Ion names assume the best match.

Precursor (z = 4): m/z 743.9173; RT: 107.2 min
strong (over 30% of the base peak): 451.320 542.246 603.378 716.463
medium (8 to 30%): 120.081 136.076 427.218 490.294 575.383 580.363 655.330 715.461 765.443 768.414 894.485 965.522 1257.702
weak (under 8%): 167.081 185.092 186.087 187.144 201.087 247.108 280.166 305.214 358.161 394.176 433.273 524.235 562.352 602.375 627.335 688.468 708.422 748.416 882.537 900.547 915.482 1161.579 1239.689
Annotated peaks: 120.081: imm. F, 136.076: imm. Y, 167.081: internal-PS-18, 185.092: internal-PS, 186.087: internal-GQ, 201.087: internal-AE, 305.214: tag ion, 358.161: internal-LED, 427.218: internal-PSLE, 433.273: b1, 451.320: y1, 490.294: b2, 542.246: internal-PSLED, 562.352: y2-18, 575.383: a3, 580.363: y2, 603.378: b3, 655.330: internal-PSLEDL, 688.468: a4, 708.422: y3, 716.463: b4, 748.416: y4-17, 765.443: y4, 882.537: b6-18, 894.485: y5, 900.547: b6, 965.522: y6, 1239.689: b9-18, 1257.702: b9
Leading candidate: (+304.21)-QGLLPSLEDLLFYTIAEGQEK(+304.21)
Certainty: 0.99
PTMs: a TMTpro tag on the N-terminus and a TMTpro tag on K21 | Precursor mass error: -0.1 ppm | Explained intensity: 88% | Bond coverage: 12 of 20 | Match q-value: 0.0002 | Source protein: Glutaminase kidney isoform, mitochondrial (Gls, P13264) | Protein positions: 138-158 | Taxon: Rattus norvegicus | Order not shown by the fragments: P5-S6, L7-D9, L10-I15

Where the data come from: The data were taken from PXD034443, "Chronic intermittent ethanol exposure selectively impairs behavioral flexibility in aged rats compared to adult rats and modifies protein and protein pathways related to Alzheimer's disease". Sample source (organism): Rattus norvegicus. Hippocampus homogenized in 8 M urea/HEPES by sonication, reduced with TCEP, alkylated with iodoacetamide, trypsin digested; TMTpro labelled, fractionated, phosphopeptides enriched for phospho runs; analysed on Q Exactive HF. Experimental condition: material: hippocampus; time: young adult (8 weeks old at start); tmt mix: ethanol gavage and water gavage rats; fraction: 13. The peptides result from digestion with trypsin. Measurements were performed with Q Exactive HF as the instrument.